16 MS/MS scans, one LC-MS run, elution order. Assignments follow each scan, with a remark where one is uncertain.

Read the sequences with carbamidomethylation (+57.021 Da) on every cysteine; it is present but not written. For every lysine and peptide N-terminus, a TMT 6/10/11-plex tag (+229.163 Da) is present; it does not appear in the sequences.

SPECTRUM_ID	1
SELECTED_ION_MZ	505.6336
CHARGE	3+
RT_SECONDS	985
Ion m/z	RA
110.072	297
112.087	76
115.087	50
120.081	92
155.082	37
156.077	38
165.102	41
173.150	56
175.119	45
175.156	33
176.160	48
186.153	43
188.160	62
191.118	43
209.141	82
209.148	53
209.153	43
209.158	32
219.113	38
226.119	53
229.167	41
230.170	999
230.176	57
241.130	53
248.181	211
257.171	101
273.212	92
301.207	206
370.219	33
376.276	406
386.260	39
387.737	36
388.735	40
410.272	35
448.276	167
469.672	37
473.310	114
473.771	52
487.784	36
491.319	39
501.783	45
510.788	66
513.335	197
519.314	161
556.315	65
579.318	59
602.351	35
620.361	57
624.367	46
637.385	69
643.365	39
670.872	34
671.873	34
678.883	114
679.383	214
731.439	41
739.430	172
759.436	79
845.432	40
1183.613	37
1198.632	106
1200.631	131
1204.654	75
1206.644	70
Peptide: AFATRPEHK
ID confidence: 0.99
Formula: C63[13C]8H113N17[15N]2O17 | Precursor error: +1.2 ppm | Intensity explained: 55% | Backbone bonds with an ion: 7 of 8 | Measured neutral mass: 1513.879 Da
Ions assigned: 110.07: imm. H; 112.09: imm. R-NH3; 120.08: imm. F; 230.17: cleaved tag; 257.17: y(2)²⁺; 273.21: a(1); 301.21: b(1); 370.22: y(4)²⁺; 376.28: y(1); 388.74: b(5)²⁺; 448.28: b(2); 491.32: a(3); 501.78: b(7)²⁺; 513.34: y(2); 519.31: b(3); 602.35: b(4)-H2O; 620.36: b(4); 624.37: y(3)-H2O; 739.43: y(4); 759.44: b(5)-NH3

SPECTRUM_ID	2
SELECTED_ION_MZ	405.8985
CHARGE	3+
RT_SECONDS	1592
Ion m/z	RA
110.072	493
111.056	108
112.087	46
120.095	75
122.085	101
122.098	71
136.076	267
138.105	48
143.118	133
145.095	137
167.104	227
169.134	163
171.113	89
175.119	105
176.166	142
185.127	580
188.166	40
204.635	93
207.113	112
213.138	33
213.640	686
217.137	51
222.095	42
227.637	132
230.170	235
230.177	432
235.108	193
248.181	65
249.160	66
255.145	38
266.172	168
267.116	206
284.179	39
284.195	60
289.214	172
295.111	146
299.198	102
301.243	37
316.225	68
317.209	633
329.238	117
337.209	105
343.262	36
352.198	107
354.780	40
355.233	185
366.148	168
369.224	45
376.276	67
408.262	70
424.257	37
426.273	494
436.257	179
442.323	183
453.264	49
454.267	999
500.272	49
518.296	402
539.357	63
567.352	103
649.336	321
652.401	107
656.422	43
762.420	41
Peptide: SHLFAQQR
ID confidence: 0.65
Measured neutral mass: 1214.674 Da
Ions assigned: 110.07: imm. H; 112.09: imm. R-NH3; 175.12: y(1); 227.64: b(2)²⁺; 230.17: cleaved tag; 284.18: b(3)²⁺; 289.21: a(1); 317.21: b(1); 426.27: a(2); 436.26: b(2)-H2O; 454.27: b(2); 539.36: a(3); 567.35: b(3); 649.34: y(5); 762.42: y(6)

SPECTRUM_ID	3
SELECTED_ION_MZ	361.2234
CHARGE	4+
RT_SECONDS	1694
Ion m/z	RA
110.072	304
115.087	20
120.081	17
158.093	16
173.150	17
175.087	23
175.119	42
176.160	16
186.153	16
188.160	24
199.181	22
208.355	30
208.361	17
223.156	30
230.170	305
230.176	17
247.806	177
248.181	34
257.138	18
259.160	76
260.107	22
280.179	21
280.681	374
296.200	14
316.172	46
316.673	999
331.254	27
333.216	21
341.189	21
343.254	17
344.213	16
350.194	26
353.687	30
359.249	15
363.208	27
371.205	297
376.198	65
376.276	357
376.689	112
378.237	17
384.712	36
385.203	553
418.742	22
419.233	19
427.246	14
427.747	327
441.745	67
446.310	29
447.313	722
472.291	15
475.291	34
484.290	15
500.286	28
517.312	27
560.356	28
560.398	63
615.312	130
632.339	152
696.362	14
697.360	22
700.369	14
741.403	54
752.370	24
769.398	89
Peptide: MRDHLIAK
ID confidence: 0.99
Formula: C58[13C]8H114N16[15N]2O15S | Precursor error: +0.3 ppm | Intensity explained: 67% | Backbone bonds with an ion: 6 of 7 | Measured neutral mass: 1440.864 Da
Ions assigned: 110.07: imm. H; 230.17: cleaved tag; 257.14: b(4)³⁺; 259.16: b(2)²⁺; 316.67: b(3)²⁺; 333.22: a(1); 359.25: y(1)-NH3; 376.20: b(4)-H2O²⁺; 376.28: y(1); 376.69: b(4)-NH3²⁺; 385.20: b(4)²⁺; 441.75: b(5)²⁺; 447.31: y(2); 500.29: b(2)-NH3; 517.31: b(2); 560.40: y(3); 615.31: b(3)-NH3; 632.34: b(3); 741.40: a(4); 752.37: b(4)-NH3; 769.40: b(4)

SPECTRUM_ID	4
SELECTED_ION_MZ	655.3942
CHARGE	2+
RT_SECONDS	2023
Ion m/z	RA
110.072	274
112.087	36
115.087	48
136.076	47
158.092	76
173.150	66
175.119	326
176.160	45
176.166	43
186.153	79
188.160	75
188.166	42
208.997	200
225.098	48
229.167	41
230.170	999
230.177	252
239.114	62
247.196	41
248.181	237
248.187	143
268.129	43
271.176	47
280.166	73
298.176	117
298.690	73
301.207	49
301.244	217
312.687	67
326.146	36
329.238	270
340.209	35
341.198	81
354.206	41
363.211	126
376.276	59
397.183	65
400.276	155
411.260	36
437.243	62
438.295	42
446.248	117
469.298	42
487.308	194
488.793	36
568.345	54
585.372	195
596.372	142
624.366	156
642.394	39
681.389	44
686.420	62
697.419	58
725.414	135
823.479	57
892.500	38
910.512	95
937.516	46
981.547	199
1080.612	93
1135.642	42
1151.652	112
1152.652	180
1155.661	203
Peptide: VASHTPSLLR
ID confidence: 0.99
Formula: C55[13C]4H101N16[15N]O16 | Precursor error: +1.7 ppm | Intensity explained: 61% | Backbone bonds with an ion: 6 of 9 | Measured neutral mass: 1308.774 Da
Ions assigned: 110.07: imm. H; 112.09: imm. R-NH3; 158.09: y(1)-NH3; 175.12: y(1); 230.17: cleaved tag; 271.18: y(2)-NH3; 280.17: int(PSL-H2O); 298.18: int(PSL); 301.24: a(1); 326.15: int(SHT); 329.24: b(1); 354.21: b(5)-H2O²⁺; 363.21: b(5)²⁺; 397.18: int(ASHT); 400.28: b(2); 411.26: int(PSLL); 446.25: b(7)-H2O²⁺; 469.30: b(3)-H2O; 487.31: b(3); 585.37: y(5); 596.37: a(4); 624.37: b(4); 686.42: y(6); 697.42: a(5); 725.41: b(5); 823.48: y(7); 892.50: y(8)-H2O; 910.51: y(8); 981.55: y(9)

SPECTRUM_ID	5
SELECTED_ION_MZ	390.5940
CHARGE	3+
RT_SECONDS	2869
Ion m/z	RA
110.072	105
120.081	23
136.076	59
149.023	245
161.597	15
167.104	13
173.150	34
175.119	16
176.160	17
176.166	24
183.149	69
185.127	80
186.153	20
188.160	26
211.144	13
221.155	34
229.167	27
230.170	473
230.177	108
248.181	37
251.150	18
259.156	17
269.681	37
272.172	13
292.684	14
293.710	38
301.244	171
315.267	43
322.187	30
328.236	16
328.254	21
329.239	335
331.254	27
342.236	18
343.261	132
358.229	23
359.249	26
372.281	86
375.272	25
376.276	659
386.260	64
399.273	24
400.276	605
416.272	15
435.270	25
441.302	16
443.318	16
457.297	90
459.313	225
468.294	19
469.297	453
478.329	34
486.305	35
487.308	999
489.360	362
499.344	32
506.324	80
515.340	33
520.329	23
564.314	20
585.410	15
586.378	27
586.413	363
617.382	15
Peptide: VASPPIK
ID confidence: 0.99
Formula: C49[13C]8H98N10[15N]2O13 | Precursor error: +1.4 ppm | Intensity explained: 72% | Backbone bonds with an ion: 6 of 6 | Measured neutral mass: 1168.760 Da
Ions assigned: 183.15: int(PI-CO); 211.14: int(PI); 230.17: cleaved tag; 293.71: y(3)²⁺; 301.24: a(1); 329.24: b(1); 342.24: y(4)²⁺; 359.25: y(1)-NH3; 372.28: a(2); 376.28: y(1); 400.28: b(2); 459.31: a(3); 469.30: b(3)-H2O; 487.31: b(3); 489.36: y(2); 586.41: y(3)

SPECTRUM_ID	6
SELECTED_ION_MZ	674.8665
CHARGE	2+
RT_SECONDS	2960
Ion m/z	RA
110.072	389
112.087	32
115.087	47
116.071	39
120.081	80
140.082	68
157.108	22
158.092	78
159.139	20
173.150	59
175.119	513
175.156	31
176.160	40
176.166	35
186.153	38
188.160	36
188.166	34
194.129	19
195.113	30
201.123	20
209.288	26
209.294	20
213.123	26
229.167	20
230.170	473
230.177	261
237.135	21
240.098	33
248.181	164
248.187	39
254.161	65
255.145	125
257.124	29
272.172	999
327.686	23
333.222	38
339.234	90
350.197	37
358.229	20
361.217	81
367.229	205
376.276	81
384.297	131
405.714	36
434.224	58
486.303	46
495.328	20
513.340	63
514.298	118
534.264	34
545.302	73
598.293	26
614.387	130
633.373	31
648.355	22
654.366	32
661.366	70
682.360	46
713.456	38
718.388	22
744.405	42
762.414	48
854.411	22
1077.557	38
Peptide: HFFTVTDPR
ID confidence: 0.98
Formula: C60[13C]4H94N15[15N]O16 | Precursor error: +3.4 ppm | Intensity explained: 62% | Backbone bonds with an ion: 6 of 8 | Measured neutral mass: 1347.718 Da
Ions assigned: 110.07: imm. H; 112.09: imm. R-NH3; 120.08: imm. F; 157.11: y(1)-H2O; 158.09: y(1)-NH3; 175.12: y(1); 201.12: int(TV); 230.17: cleaved tag; 254.16: y(2)-H2O; 255.15: y(2)-NH3; 272.17: y(2); 339.23: a(1); 367.23: b(1); 486.30: a(2); 514.30: b(2); 633.37: a(3); 661.37: b(3); 744.41: b(4)-H2O; 762.41: b(4); 1077.56: b(7)

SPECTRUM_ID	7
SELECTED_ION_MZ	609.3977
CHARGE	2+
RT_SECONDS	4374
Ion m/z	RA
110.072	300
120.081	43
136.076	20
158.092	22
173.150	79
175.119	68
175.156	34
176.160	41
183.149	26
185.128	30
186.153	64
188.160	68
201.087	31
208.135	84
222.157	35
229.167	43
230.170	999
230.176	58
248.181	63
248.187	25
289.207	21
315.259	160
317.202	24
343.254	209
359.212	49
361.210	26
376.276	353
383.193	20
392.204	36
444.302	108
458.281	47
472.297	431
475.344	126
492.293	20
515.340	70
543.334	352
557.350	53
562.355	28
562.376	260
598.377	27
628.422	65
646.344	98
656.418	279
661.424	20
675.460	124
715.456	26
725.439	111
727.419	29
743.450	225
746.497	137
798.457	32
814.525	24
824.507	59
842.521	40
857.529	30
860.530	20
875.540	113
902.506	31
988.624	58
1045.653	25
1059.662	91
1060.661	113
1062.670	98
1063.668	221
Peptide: LEALSVK
ID confidence: 0.99
Formula: C50[13C]8H102N10[15N]2O15 | Precursor error: +1.0 ppm | Intensity explained: 66% | Backbone bonds with an ion: 6 of 6 | Measured neutral mass: 1216.781 Da
Ions assigned: 185.13: int(AL); 201.09: int(EA); 230.17: cleaved tag; 315.26: a(1); 343.25: b(1); 376.28: y(1); 444.30: a(2); 472.30: b(2); 475.34: y(2); 515.34: a(3); 543.33: b(3); 562.38: y(3); 628.42: a(4); 656.42: b(4); 675.46: y(4); 715.46: a(5); 725.44: b(5)-H2O; 743.45: b(5); 746.50: y(5); 814.53: a(6); 824.51: b(6)-H2O; 842.52: b(6); 857.53: y(6)-H2O; 875.54: y(6)
Likely co-fragmented peptide: SPIAEAVFR, 2+, precursor 609.86. Ions: 175.12: y(1); 492.29: y(4); 598.38: b(4); 727.42: b(5); 798.46: b(6); 902.51: y(8)

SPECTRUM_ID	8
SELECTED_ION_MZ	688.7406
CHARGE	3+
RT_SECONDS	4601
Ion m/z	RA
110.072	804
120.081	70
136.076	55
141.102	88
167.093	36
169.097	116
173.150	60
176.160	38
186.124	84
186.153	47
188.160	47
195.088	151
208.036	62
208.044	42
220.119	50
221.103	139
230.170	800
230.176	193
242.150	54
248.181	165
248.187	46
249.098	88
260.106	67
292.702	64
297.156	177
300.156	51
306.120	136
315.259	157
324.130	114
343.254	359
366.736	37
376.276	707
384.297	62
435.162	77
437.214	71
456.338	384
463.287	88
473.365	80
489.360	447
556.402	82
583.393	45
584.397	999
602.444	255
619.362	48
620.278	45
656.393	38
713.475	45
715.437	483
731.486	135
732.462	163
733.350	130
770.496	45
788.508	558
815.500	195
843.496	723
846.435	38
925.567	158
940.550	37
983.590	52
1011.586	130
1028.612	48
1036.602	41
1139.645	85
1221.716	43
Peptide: LLQMQPAQHGEIIK
ID confidence: 0.99
Formula: C87[13C]8H160N22[15N]2O24S | Precursor error: +1.6 ppm | Intensity explained: 82% | Backbone bonds with an ion: 13 of 13 | Measured neutral mass: 2063.200 Da
Ions assigned: 110.07: imm. H; 141.10: int(PA-CO); 167.09: int(HG-CO); 169.10: int(PA); 195.09: int(HG); 230.17: cleaved tag; 242.15: int(LQ); 260.11: int(QM); 297.16: int(QPA); 300.16: int(GEI); 306.12: int(HGE-H2O); 315.26: a(1); 324.13: int(HGE); 343.25: b(1); 376.28: y(1); 437.21: int(HGEI); 456.34: b(2); 463.29: y(6)²⁺; 489.36: y(2); 556.40: a(3); 584.40: b(3); 602.44: y(3); 620.28: int(PAQHGE); 713.48: y(4)-H2O; 715.44: b(4); 731.49: y(4); 770.50: y(5)-H2O; 788.51: y(5); 815.50: a(5); 843.50: b(5); 925.57: y(6); 940.55: b(6); 983.59: a(7); 1011.59: b(7); 1036.60: y(7)-NH3; 1139.65: b(8); 1221.72: y(9)

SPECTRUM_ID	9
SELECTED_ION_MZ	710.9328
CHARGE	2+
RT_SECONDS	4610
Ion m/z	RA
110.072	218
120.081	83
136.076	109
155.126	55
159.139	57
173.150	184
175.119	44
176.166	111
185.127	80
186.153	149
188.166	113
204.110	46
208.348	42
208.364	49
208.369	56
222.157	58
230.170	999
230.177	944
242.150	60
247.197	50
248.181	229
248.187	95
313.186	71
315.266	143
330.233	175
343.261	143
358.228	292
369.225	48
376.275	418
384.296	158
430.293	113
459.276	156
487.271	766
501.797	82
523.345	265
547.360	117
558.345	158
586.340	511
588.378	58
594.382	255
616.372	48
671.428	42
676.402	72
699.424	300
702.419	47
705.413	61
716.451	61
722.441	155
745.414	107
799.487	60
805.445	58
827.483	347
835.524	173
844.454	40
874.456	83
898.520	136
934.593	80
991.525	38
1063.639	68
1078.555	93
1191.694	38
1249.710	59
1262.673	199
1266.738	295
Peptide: QEVLQAFK
ID confidence: 0.99
Formula: C60[13C]8H111N13[15N]2O17 | Precursor error: +1.3 ppm | Intensity explained: 54% | Backbone bonds with an ion: 7 of 7 | Measured neutral mass: 1419.851 Da
Ions assigned: 120.08: imm. F; 230.17: cleaved tag; 242.15: int(LQ); 313.19: int(LQA); 330.23: a(1); 358.23: b(1); 376.28: y(1); 459.28: a(2); 487.27: b(2); 523.35: y(2); 558.35: a(3); 586.34: b(3); 594.38: y(3); 671.43: a(4); 699.42: b(4); 702.42: p-NH3²⁺; 705.41: y(4)-NH3; 722.44: y(4); 799.49: a(5); 827.48: b(5); 835.52: y(5); 898.52: b(6); 934.59: y(6); 1063.64: y(7)

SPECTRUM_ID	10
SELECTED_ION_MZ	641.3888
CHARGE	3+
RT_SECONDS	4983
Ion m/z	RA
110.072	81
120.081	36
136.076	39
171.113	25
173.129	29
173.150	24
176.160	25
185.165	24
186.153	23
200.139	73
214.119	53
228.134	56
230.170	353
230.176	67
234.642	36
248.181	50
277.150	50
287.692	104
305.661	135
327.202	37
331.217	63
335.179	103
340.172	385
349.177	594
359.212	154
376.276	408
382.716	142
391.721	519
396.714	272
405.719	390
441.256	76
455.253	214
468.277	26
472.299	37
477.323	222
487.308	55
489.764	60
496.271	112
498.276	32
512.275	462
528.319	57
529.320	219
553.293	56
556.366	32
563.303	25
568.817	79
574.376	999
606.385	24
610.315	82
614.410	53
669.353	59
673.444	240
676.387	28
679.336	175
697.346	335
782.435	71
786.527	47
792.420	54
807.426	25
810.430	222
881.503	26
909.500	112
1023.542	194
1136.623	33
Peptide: EHGGSIVNIIVPTK
ID confidence: 0.99
Formula: C81[13C]8H150N20[15N]2O24 | Precursor error: +2.2 ppm | Intensity explained: 79% | Backbone bonds with an ion: 13 of 13 | Measured neutral mass: 1921.145 Da
Ions assigned: 110.07: imm. H; 200.14: int(NI-CO); 214.12: int(VN); 228.13: int(NI); 230.17: cleaved tag; 277.15: b(3)²⁺; 287.69: y(3)²⁺; 305.66: b(4)²⁺; 327.20: int(IVN); 331.22: a(1); 340.17: b(5)-H2O²⁺; 349.18: b(5)²⁺; 359.21: b(1); 376.28: y(1); 396.71: b(6)-H2O²⁺; 405.72: b(6)²⁺; 455.25: b(7)²⁺; 468.28: a(2); 477.32: y(2); 496.27: b(2); 512.28: b(8)²⁺; 553.29: b(3); 556.37: y(3)-H2O; 568.82: b(9)²⁺; 574.38: y(3); 610.32: b(4); 669.35: a(5); 673.44: y(4); 679.34: b(5)-H2O; 697.35: b(5); 782.44: a(6); 786.53: y(5); 792.42: b(6)-H2O; 810.43: b(6); 881.50: a(7); 909.50: b(7); 1023.54: b(8); 1136.62: b(9)
Likely co-fragmented peptide: EFGIMVK, 2+, precursor 641.39. Ions: 563.30: b(3); 606.39: y(3); 676.39: b(4); 807.43: b(5)

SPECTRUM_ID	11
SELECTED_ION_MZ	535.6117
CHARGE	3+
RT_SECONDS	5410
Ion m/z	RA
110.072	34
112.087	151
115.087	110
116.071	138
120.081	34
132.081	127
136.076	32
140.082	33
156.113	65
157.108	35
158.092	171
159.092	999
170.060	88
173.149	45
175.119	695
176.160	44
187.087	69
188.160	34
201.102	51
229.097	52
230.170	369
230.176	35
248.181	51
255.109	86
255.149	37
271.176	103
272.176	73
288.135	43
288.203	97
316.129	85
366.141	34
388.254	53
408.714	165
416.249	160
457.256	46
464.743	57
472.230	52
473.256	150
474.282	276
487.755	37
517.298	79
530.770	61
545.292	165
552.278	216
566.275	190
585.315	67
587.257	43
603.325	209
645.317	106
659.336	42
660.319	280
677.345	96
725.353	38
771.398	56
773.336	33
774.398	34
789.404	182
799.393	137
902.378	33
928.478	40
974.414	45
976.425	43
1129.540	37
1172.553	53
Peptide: WEDRWEWLR
ID confidence: 0.99
Formula: C73[13C]4H106N19[15N]O18 | Precursor error: +2.1 ppm | Intensity explained: 72% | Backbone bonds with an ion: 8 of 8 | Measured neutral mass: 1603.813 Da
Ions assigned: 112.09: imm. R-NH3; 157.11: y(1)-H2O; 158.09: y(1)-NH3; 159.09: imm. W; 175.12: y(1); 230.17: cleaved tag; 271.18: y(2)-NH3; 288.14: int(WE-CO); 288.20: y(2); 316.13: int(WE); 388.25: a(1); 408.71: b(4)²⁺; 416.25: b(1); 457.26: y(3)-NH3; 464.74: y(6)-NH3²⁺; 472.23: int(RWE); 473.26: y(6)²⁺; 474.28: y(3); 517.30: a(2); 530.77: y(7)²⁺; 545.29: b(2); 566.28: b(6)²⁺; 585.32: y(4)-H2O; 587.26: int(EDRW); 603.33: y(4); 660.32: b(3); 771.40: y(5)-H2O; 789.40: y(5); 799.39: b(4)-NH3; 928.48: y(6)-NH3; 1172.55: y(8)-NH3

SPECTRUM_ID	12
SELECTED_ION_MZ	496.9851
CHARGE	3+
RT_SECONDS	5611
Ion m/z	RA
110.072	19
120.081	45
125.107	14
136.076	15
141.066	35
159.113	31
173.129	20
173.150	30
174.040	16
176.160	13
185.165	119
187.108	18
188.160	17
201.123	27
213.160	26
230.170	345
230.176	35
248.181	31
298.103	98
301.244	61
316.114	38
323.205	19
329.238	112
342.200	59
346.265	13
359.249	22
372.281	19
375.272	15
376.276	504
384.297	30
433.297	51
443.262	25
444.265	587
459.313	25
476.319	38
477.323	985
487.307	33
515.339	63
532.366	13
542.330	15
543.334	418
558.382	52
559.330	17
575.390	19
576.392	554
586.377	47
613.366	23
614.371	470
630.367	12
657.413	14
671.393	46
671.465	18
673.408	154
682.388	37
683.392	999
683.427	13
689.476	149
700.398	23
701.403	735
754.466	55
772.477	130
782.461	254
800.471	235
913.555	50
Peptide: VDVASVIVTK
ID confidence: 0.99
Formula: C62[13C]8H123N13[15N]2O19 | Precursor error: +0.4 ppm | Intensity explained: 88% | Backbone bonds with an ion: 9 of 9 | Measured neutral mass: 1487.933 Da
Ions assigned: 159.11: int(SV-CO); 173.13: int(VT-CO); 185.17: int(VI-CO); 187.11: int(SV); 201.12: int(VT); 213.16: int(VI); 230.17: cleaved tag; 301.24: a(1); 329.24: b(1); 359.25: y(1)-NH3; 376.28: y(1); 444.27: b(2); 459.31: y(2)-H2O; 477.32: y(2); 515.34: a(3); 543.33: b(3); 558.38: y(3)-H2O; 576.39: y(3); 586.38: a(4); 614.37: b(4); 671.47: y(4)-H2O; 673.41: a(5); 683.39: b(5)-H2O; 689.48: y(4); 701.40: b(5); 772.48: a(6); 782.46: b(6)-H2O; 800.47: b(6); 913.56: b(7)

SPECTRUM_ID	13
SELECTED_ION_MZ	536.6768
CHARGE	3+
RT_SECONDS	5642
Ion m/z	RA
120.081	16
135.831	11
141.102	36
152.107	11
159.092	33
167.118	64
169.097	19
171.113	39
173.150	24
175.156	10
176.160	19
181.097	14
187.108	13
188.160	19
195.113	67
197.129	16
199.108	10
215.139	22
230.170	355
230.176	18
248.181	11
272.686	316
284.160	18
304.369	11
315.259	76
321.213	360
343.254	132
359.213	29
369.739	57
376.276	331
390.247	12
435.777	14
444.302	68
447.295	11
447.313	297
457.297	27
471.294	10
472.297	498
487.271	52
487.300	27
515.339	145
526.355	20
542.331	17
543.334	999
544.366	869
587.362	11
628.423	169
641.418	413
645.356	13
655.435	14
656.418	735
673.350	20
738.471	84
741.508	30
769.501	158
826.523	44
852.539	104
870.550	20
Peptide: LEAIITPPPAK
ID confidence: 0.99
Formula: C70[13C]8H132N14[15N]2O19 | Precursor error: +1.4 ppm | Intensity explained: 93% | Backbone bonds with an ion: 10 of 10 | Measured neutral mass: 1607.009 Da
Ions assigned: 141.10: int(PA-CO); 167.12: int(PP-CO); 169.10: int(PA); 171.11: int(TP-CO); 181.10: int(TP-H2O); 195.11: int(PP); 197.13: int(IT-H2O); 199.11: int(TP); 215.14: int(IT); 230.17: cleaved tag; 272.69: y(3)²⁺; 315.26: a(1); 321.21: y(4)²⁺; 343.25: b(1); 369.74: y(5)²⁺; 376.28: y(1); 444.30: a(2); 447.31: y(2); 472.30: b(2); 515.34: a(3); 526.36: y(3)-H2O; 543.33: b(3); 544.37: y(3); 628.42: a(4); 641.42: y(4); 656.42: b(4); 738.47: y(5); 741.51: a(5); 769.50: b(5); 852.54: b(6)-H2O; 870.55: b(6)

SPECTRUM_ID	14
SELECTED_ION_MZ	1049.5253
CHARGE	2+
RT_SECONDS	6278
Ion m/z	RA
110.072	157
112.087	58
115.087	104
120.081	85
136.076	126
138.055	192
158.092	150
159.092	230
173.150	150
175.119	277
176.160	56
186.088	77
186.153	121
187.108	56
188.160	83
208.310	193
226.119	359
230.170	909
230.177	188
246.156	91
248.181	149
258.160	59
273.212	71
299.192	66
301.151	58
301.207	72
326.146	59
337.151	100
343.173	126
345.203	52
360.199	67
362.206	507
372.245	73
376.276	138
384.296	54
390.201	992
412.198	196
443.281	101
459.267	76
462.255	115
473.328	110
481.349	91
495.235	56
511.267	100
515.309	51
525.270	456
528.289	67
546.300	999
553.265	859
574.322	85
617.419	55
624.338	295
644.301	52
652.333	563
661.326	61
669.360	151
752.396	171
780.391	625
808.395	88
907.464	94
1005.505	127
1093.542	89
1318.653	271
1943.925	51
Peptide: CYVQPQWVFDSVNAR
ID confidence: 0.99
Formula: C92[13C]4H141N24[15N]O26S | Precursor error: +2.6 ppm | Intensity explained: 76% | Backbone bonds with an ion: 13 of 14 | Measured neutral mass: 2097.036 Da
Ions assigned: 112.09: imm. R-NH3; 120.08: imm. F; 136.08: imm. Y; 158.09: y(1)-NH3; 159.09: imm. W; 175.12: y(1); 186.09: int(NA); 187.11: int(SV); 226.12: int(QP); 230.17: cleaved tag; 246.16: y(2); 301.15: int(SVN); 343.17: y(3)-NH3; 360.20: y(3); 362.21: a(1); 390.20: b(1); 412.20: int(PQW); 459.27: y(4); 511.27: int(PQWV); 525.27: a(2); 528.29: y(5)-H2O; 546.30: y(5); 553.27: b(2); 624.34: a(3); 644.30: y(6)-NH3; 652.33: b(3); 661.33: y(6); 752.40: a(4); 780.39: b(4); 808.40: y(7); 907.46: y(8); 1005.51: b(6); 1093.54: y(9); 1318.65: y(11)

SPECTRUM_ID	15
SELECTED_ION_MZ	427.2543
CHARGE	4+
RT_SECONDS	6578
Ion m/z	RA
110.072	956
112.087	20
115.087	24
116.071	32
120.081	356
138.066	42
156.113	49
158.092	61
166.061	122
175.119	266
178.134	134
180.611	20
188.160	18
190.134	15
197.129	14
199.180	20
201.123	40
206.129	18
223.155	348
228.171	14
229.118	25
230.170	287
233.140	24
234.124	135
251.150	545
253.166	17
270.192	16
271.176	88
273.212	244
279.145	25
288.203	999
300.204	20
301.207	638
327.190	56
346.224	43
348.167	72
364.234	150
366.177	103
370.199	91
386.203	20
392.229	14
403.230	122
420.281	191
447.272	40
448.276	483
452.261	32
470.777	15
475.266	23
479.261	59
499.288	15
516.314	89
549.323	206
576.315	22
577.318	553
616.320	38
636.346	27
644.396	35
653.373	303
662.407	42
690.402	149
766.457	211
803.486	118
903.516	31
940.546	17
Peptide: AFELLHLHLDLR
ID confidence: 0.99
Formula: C77[13C]4H129N20[15N]O19 | Precursor error: +0.2 ppm | Intensity explained: 88% | Backbone bonds with an ion: 11 of 11 | Measured neutral mass: 1704.988 Da
Ions assigned: 110.07: imm. H; 112.09: imm. R-NH3; 120.08: imm. F; 158.09: y(1)-NH3; 175.12: y(1); 201.12: int(LD-CO); 223.16: int(LH-CO); 229.12: int(LD); 230.17: cleaved tag; 251.15: int(LH); 270.19: y(2)-H2O; 271.18: y(2)-NH3; 273.21: a(1); 288.20: y(2); 301.21: b(1); 327.19: y(5)²⁺; 364.23: int(LLH); 366.18: int(HLD); 386.20: y(3)-NH3; 403.23: y(3); 420.28: a(2); 448.28: b(2); 452.26: y(7)²⁺; 470.78: b(6)²⁺; 479.26: int(LHLD); 499.29: y(4)-NH3; 516.31: y(4); 549.32: a(3); 577.32: b(3); 636.35: y(5)-NH3; 653.37: y(5); 662.41: a(4); 690.40: b(4); 766.46: y(6); 803.49: b(5); 903.52: y(7); 940.55: b(6)

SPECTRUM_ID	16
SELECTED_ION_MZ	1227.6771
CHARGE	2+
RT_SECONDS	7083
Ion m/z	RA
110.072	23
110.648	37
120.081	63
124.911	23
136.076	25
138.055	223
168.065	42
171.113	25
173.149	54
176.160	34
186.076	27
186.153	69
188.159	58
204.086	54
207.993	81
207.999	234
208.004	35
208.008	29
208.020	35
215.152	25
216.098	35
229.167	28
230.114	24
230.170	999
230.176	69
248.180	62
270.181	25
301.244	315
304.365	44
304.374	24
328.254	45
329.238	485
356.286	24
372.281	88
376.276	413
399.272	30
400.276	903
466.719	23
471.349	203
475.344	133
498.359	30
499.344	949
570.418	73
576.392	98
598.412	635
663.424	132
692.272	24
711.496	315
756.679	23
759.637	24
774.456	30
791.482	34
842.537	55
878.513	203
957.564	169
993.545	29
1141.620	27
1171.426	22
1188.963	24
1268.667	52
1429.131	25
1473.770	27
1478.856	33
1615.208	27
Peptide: VAVVLMDTQGAFDSQSTVK
ID confidence: 0.99
Formula: C102[13C]8H182N24[15N]2O34S | Precursor error: +6.3 ppm | Intensity explained: 79% | Backbone bonds with an ion: 15 of 18 | Measured neutral mass: 2453.340 Da
Ions assigned: 120.08: imm. F; 171.11: int(AV); 216.10: int(SQ); 230.11: int(TQ); 230.17: cleaved tag; 270.18: int(AVV); 301.24: a(1); 329.24: b(1); 372.28: a(2); 376.28: y(1); 400.28: b(2); 471.35: a(3); 475.34: y(2); 499.34: b(3); 570.42: a(4); 576.39: y(3); 598.41: b(4); 663.42: y(4); 711.50: b(5); 774.46: y(5)-NH3; 791.48: y(5); 842.54: b(6); 878.51: y(6); 957.56: b(7); 993.55: y(7); 1268.67: y(10)

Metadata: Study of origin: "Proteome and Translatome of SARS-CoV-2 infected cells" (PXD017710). Species sampled: Homo sapiens. Sample conditions: run type: fraction series; material: cells; fraction: 6. Enzyme: trypsin. Fragmentation was carried out by HCD, with Q Exactive HF as the instrument.